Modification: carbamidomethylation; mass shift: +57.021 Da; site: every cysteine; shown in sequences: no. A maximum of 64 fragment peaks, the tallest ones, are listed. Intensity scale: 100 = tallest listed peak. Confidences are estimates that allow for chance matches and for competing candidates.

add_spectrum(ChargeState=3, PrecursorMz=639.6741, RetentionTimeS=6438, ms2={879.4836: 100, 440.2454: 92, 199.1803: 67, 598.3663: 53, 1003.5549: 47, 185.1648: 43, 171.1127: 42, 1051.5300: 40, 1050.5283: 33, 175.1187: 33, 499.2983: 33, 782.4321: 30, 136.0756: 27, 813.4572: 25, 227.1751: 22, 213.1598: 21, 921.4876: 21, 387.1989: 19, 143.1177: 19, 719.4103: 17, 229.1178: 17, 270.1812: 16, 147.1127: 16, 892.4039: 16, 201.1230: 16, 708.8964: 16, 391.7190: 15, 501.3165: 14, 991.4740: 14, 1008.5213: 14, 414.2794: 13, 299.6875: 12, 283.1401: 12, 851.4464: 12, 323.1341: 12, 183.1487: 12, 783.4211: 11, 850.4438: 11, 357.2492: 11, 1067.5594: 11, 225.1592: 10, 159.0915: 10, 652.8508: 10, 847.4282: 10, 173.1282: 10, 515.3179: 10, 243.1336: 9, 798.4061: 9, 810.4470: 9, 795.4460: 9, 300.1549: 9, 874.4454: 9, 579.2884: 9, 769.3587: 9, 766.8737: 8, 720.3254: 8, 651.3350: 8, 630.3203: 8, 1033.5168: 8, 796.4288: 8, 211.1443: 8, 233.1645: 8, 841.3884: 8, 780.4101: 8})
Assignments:
* 175.1187 = y1
* 299.6875 = y6 2+
* 323.1341 = b3-H2O
* 501.3165 = y5
* 598.3663 = y6
* 630.3203 = b6-H2O
* 795.4460 = y8-H2O
* 796.4288 = y8-NH3
* 813.4572 = y8
* 892.4039 = b8
* 991.4740 = b9
Matches:
1) EPNPPIDEVINTPGVVAR (0.90)
Calculated monoisotopic mass: 1916.0003 Da; Intensity explained: 16%; Bond coverage: 6 of 17; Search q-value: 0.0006; From protein: Importin subunit alpha-5 (Kpna1, Q60960); Location: 113-130
Likely also present: VAVEPPWPLNR [z=2] - b2 171.1127, b3 270.1812, y4 499.2983, y6 782.4321, y7 879.4836, y8 1008.5213

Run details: This one is from Mus musculus. The sample: material: whole brain; genotype: wild type (Grb2 fl/fl control). For digestion, trypsin was used. Data were collected with HCD fragmentation on Q Exactive Plus.